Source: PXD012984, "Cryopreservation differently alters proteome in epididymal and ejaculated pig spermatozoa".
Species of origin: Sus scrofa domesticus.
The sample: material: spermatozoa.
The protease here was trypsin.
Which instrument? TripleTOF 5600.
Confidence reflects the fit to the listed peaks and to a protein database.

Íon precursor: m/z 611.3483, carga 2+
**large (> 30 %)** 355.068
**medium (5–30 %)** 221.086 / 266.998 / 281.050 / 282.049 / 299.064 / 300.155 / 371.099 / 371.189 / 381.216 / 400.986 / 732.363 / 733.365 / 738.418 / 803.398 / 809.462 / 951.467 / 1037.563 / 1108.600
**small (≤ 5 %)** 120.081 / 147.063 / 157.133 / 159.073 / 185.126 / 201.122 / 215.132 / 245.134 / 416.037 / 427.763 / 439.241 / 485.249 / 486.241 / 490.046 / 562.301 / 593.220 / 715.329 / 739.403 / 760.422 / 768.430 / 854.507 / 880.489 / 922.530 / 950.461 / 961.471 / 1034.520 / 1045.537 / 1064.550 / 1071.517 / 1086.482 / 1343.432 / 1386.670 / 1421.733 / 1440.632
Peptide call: IADLAPFLSFK (very high)
Modifications: none
Chemical formula: C60H92N12O15
Monoisotopic mass: 1220.6805 Da
Share of listed intensity explained: 33%
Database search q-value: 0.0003
Ions assigned: 120.081 immonium F | 157.133 a2 | 185.126 b2 | 300.155 b3 | 371.189 int. ADLA | 381.216 y3 | 738.418 y6 | 809.462 y7 | 922.530 y8 | 1037.563 y9 | 1108.600 y10